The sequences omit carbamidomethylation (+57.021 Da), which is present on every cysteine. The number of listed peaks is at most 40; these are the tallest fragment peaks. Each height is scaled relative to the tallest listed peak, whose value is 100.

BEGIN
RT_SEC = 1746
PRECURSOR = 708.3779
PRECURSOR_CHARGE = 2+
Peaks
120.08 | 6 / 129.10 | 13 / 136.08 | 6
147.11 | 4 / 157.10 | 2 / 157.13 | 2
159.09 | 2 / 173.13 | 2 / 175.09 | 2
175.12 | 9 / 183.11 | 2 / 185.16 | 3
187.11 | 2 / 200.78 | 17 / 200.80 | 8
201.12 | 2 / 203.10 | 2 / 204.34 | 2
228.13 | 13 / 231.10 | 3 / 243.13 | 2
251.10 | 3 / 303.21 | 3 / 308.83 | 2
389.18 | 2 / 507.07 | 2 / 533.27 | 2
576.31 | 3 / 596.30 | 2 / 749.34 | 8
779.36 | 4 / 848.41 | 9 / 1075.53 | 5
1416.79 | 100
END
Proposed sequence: GVAINLVTDDDKR (0.99)
PTMs: none
Elemental formula: C59H102N18O22
Theoretical neutral mass: 1414.7416 Da
Precursor mass error: -0.3 ppm
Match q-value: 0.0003
Protein match: Eukaryotic initiation factor 4A (411989, A0A7M7R795)
Residues whose order the peaks leave open: G1-V2, N5-L6, T8-D9
Peak assignments: 129.10 a2, 157.10 b2, 175.12 y1, 228.13 b3, 303.21 y2, 533.27 y4, 749.34 y6, 848.41 y7, 1075.53 y9

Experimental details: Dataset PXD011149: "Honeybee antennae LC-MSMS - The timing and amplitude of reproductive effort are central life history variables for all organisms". Sample species: Apis mellifera. The protease used was trypsin. Source instrument: Q Exactive.